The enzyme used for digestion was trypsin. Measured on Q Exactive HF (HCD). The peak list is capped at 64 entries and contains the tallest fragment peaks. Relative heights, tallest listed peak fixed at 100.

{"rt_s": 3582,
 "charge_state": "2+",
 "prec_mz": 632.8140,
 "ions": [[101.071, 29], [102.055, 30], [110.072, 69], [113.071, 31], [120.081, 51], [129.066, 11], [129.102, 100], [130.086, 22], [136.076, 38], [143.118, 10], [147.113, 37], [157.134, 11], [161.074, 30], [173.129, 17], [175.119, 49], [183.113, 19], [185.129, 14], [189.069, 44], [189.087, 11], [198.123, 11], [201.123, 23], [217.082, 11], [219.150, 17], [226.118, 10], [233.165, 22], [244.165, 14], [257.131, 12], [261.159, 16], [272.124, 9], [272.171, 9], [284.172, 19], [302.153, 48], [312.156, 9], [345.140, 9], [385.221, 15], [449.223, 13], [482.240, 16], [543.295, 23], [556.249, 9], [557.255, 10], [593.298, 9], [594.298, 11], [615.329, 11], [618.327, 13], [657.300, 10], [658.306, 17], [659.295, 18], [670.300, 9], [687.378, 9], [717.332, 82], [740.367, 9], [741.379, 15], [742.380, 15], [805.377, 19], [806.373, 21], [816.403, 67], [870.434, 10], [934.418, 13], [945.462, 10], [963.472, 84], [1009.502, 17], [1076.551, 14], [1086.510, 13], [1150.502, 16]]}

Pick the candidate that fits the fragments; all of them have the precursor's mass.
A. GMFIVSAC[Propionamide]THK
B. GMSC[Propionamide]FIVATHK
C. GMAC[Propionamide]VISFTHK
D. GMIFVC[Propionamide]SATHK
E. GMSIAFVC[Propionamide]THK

Option D.

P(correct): 0.99
Marked peaks: 129.102 y1-H2O | 963.472 y8 | 717.332 y6 | 110.072 immonium H | 816.403 y7 | 120.081 immonium F | 302.153 b3 | 189.069 b2 | 147.113 y1 | 161.074 a2 | 543.295 y5 | 130.086 y1-NH3 | 233.165 internal IF-CO | 284.172 y2 | 482.240 y8²⁺ | 261.159 internal IF | 385.221 y3 | 1076.551 y9 | 449.223 b4 | 945.462 y8-H2O